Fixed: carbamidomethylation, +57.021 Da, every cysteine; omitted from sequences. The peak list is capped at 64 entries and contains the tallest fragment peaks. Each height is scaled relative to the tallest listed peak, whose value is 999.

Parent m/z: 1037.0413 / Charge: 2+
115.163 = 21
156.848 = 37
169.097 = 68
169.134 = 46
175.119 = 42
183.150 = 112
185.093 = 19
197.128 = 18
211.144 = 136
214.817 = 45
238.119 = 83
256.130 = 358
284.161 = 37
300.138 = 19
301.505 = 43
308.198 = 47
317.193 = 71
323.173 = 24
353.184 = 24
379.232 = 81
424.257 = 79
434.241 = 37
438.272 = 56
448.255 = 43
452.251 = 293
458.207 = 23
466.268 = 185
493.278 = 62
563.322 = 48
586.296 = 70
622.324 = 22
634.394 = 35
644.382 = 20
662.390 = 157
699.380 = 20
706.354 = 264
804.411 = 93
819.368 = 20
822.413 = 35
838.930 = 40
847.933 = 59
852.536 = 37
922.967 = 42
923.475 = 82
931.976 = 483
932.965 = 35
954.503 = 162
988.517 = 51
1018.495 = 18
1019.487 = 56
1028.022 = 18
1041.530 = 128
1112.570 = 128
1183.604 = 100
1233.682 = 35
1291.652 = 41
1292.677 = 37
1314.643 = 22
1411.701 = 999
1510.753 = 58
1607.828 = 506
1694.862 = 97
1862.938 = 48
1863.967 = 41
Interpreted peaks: internal PA (169.097), internal PV-CO (169.134), y1 (175.119), a2 (183.150), internal SP (185.093), internal PV (197.128), b2 (211.144), internal PAS-H2O (238.119), internal PAS (256.130), internal SPV (284.161), internal PMA (300.138), b3 (308.198), y3 (317.193), internal PASP (353.184), b4 (379.232), a5 (438.272), b5-H2O (448.255), internal PASPV (452.251), internal PMAAS (458.207), b5 (466.268), b6 (563.322), y6 (586.296), a7 (634.394), b7-H2O (644.382), b7 (662.390), y7 (699.380), y15++ (706.354), y17++ (804.411), y18-H2O++ (838.930), y18++ (847.933), y20-H2O++ (922.967), y20-NH3++ (923.475), y20++ (931.976), y10 (954.503), y21++ (988.517), y11 (1041.530), y12 (1112.570), y13 (1183.604), y14 (1314.643), y15 (1411.701), y16 (1510.753), y17 (1607.828), y18 (1694.862), y20 (1862.938)
Peptide candidates:
- PLPASPVPMAASPASLGPDAAR 99%
Chemical formula: C91H149N25O28S; Theoretical neutral mass: 2072.0725 Da; Share of listed intensity explained: 88%; Backbone bonds with an ion: 16 of 21; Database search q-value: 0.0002; From protein: High molecular mass nuclear antigen (O57580); Position in protein: 645-666; Stretches of unproven order: P13-S15, G17-D19

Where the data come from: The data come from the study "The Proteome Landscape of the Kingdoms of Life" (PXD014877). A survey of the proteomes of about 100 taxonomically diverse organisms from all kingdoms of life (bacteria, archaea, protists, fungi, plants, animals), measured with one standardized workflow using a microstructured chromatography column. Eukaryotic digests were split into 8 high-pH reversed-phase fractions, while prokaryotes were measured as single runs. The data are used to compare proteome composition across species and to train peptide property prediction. Recorded for this sample: organism: Gallus gallus; fraction: high-pH fraction 7. Peptides were generated by digestion with trypsin. The mass spectrometer used was Q Exactive, with HCD as the fragmentation method.